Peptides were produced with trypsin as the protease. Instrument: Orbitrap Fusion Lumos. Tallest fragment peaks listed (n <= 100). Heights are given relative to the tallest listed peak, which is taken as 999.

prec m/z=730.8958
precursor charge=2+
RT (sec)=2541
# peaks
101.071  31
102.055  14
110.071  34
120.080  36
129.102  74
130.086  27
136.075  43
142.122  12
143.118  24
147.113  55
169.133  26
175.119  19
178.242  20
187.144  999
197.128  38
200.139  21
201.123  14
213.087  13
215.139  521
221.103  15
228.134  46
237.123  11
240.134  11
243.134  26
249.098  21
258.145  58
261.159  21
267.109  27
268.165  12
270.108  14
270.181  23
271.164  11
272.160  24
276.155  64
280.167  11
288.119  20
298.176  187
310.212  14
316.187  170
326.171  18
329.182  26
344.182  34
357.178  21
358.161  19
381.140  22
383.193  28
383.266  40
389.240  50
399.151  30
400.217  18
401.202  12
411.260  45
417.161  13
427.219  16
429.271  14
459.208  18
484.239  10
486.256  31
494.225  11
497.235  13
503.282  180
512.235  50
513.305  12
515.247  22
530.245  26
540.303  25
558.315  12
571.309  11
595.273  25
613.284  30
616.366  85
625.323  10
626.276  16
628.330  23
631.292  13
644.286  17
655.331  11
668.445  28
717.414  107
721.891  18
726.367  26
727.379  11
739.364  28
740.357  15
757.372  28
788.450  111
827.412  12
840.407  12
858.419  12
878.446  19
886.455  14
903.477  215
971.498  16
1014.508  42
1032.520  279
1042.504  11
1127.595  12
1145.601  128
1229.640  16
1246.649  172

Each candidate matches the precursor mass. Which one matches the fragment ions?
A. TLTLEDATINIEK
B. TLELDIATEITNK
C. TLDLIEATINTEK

The peptide is TLTLEDATINIEK (A). The number of matched b and y ions is 15 for A, 5 for B and 4 for C.

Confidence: secure
Assignments: immonium E at 102.055; y1-H2O at 129.102; y1-NH3 at 130.086; y1 at 147.113; a2 at 187.144; b2-H2O at 197.128; IN-CO internal at 200.139; b2 at 215.139; IN internal at 228.134; LE internal at 243.134; y2-H2O at 258.145; DAT-H2O internal at 270.108; y2 at 276.155; DAT internal at 288.119; b3-H2O at 298.176; b3 at 316.187; TLE-H2O internal at 326.171; TIN internal at 329.182; TLE internal at 344.182; NIE internal at 357.178; LED internal at 358.161; y3 at 389.240; ATIN internal at 400.217; DATI internal at 401.202; b4-H2O at 411.260; EDAT internal at 417.161; b4 at 429.271; TLED internal at 459.208; y4-NH3 at 486.256; y4 at 503.282; b5-H2O at 540.303; b5 at 558.315; y5 at 616.366; b6-H2O at 655.331; y6 at 717.414; parent-H2O^2+ at 721.891; b7-H2O at 726.367; y7 at 788.450; b8-H2O at 827.412; y8-NH3 at 886.455; y8 at 903.477; y9-H2O at 1014.508; y9 at 1032.520; y10-H2O at 1127.595; y10 at 1145.601; y11 at 1246.649